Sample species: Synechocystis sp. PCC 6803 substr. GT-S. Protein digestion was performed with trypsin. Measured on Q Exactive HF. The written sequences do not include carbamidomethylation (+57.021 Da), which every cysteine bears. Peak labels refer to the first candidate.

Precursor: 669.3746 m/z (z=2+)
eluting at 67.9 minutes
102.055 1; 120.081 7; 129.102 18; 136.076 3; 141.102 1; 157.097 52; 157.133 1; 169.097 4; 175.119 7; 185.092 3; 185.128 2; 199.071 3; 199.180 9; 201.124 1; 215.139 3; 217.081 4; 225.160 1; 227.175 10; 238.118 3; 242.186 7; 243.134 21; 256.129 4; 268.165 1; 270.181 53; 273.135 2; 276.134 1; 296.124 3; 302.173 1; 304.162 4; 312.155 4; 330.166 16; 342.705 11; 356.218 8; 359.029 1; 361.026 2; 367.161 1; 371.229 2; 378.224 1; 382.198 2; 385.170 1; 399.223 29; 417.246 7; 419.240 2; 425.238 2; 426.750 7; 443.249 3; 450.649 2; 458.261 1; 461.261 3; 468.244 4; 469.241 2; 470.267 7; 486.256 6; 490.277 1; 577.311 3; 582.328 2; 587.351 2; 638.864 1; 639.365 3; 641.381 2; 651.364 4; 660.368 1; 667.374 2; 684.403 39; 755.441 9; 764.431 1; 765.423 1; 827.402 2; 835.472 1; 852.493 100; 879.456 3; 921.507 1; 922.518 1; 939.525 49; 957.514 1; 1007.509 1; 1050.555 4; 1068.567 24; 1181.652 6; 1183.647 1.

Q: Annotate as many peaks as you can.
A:
| m/z | ion |
|---|---|
| 175.119 | y1 |
| 304.162 | y2 |
| 417.246 | y3 |
| 587.351 | y5 |
| 684.403 | y6 |
| 342.705 | y6++ |
| 755.441 | y7 |
| 378.224 | y7++ |
| 852.493 | y8 |
| 426.750 | y8++ |
| 939.525 | y9 |
| 470.267 | y9++ |
| 1068.567 | y10 |
| 1181.652 | y11 |
| 157.097 | b1 |
| 270.181 | b2 |
| 399.223 | b3 |
| 486.256 | b4 |
| 921.507 | b9 |
| 667.374 | y6-NH3 |
| 835.472 | y8-NH3 |
| 461.261 | y9-H2O++ |
| 1050.555 | y10-H2O |
| 582.328 | y11-H2O++ |
| 468.244 | b4-H2O |
| 129.102 | a1 |
| 242.186 | a2 |
| 371.229 | a3 |
| 458.261 | a4 |
| 660.368 | precursor-H2O++ |
| 141.102 | internal PA-CO |
| 169.097 | internal PA |
| 185.092 | internal SP |
| 199.071 | internal ES-H2O |
| 199.180 | internal II-CO |
| 215.139 | internal LE-CO |
| 217.081 | internal ES |
| 227.175 | internal II |
| 238.118 | internal SPA-H2O |
| 243.134 | internal LE |
| 256.129 | internal SPA |
| 268.165 | internal PGI |
| 312.155 | internal LES-H2O |
| 330.166 | internal LES |
| 356.218 | internal IIE |
| 385.170 | internal ESPA |
| 102.055 | E immonium |
| 922.518 | b9 isotope |

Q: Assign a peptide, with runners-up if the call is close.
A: (carb)-LLESPAPGIIER
Estimated confidence: high, 85%

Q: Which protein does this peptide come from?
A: ATP synthase subunit alpha (atpA, P27179), residues 129 to 140.